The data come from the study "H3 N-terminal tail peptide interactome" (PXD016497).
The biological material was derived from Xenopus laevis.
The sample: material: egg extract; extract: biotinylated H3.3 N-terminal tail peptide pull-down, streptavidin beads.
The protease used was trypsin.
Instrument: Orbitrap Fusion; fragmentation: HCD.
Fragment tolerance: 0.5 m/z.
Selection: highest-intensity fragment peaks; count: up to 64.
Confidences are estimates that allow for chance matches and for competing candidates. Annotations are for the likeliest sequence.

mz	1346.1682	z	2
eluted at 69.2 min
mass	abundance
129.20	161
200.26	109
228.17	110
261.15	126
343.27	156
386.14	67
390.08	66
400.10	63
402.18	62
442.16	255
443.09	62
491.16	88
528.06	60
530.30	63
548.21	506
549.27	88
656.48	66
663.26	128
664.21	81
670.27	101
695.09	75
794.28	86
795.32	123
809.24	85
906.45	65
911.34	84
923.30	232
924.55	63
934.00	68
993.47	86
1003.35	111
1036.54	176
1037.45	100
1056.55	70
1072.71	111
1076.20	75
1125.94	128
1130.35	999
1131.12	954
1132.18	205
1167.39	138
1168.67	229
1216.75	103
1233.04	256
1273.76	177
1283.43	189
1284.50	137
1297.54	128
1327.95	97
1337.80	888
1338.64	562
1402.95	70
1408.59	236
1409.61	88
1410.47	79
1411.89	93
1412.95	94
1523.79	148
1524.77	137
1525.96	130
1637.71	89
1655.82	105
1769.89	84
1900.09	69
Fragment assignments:
228.17 → b2
261.15 → y2
343.27 → b3
390.08 → y3
442.16 → b4
443.09 → b4 M+1
491.16 → y4
530.30 → y5-H2O
548.21 → y5
549.27 → y5 M+1
663.26 → y6
670.27 → b6
794.28 → y7
906.45 → y8-NH3
923.30 → y8
1036.54 → y9
1072.71 → b18++
1076.20 → y18++
1167.39 → y10
1168.67 → b10
1233.04 → y21++
1408.59 → y12
1409.61 → y12 M+1
1523.79 → y13
1637.71 → b14-H2O
1655.82 → b14
Rank 1: NLDVVEQEKIDKLMIEMDGTENK (99%)
Modifications: none; Chemical formula: C113H191N29O42S2; Explained intensity: 36%; Bonds covered: 16 of 22; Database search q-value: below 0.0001; Precursor neutral mass: 2690.322 Da; Residues whose order the peaks leave open: N1-L2, Q7-I10, K12-L13, N22-K23